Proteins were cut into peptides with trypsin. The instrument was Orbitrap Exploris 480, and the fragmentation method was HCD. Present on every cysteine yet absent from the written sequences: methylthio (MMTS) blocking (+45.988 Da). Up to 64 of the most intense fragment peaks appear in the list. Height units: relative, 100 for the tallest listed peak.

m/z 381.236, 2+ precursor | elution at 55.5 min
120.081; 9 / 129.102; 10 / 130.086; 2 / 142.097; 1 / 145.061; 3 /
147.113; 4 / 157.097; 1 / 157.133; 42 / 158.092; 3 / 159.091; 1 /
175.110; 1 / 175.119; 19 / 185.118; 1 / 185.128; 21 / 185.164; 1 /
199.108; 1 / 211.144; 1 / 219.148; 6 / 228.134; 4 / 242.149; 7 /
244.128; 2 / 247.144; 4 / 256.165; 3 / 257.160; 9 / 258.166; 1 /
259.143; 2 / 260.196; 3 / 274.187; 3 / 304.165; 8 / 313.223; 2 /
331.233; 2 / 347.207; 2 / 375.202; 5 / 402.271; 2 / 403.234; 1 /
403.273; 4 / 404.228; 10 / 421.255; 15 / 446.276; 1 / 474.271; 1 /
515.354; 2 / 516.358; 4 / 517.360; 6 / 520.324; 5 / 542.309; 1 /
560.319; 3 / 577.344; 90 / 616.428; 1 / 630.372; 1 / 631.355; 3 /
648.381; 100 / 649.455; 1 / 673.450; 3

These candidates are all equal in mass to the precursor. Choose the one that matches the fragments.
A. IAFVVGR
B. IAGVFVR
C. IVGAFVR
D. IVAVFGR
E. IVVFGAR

B, namely IAGVFVR. Matched b and y fragment ions: 4 for A, 8 for B, 4 for C, 2 for D and 2 for E.

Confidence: 99%
Marked peaks:
| m/z | ion |
|---|---|
| 648.381 | y6 |
| 577.344 | y5 |
| 157.133 | a2 |
| 185.128 | b2 |
| 175.119 | y1 |
| 421.255 | y3 |
| 129.102 | internal GV-28 |
| 404.228 | y3-17 |
| 257.160 | y2-17 |
| 120.081 | immonium F |
| 304.165 | internal GVF |
| 242.149 | b3 |
| 219.148 | internal VF-28 |
| 520.324 | y4 |
| 375.202 | internal AGVF |
| 247.144 | internal VF |
| 228.134 | internal AGV |
| 158.092 | y1-17 |
| 274.187 | y2 |
| 631.355 | y6-17 |
| 560.319 | y5-17 |
| 403.234 | internal GVFV |
| 157.097 | internal GV |
Likely also present: SGVLAALK (2+), giving b2 145.061, y1 147.113, b3 244.128, y2 260.196, y3 331.233, y4 402.271, y5 515.354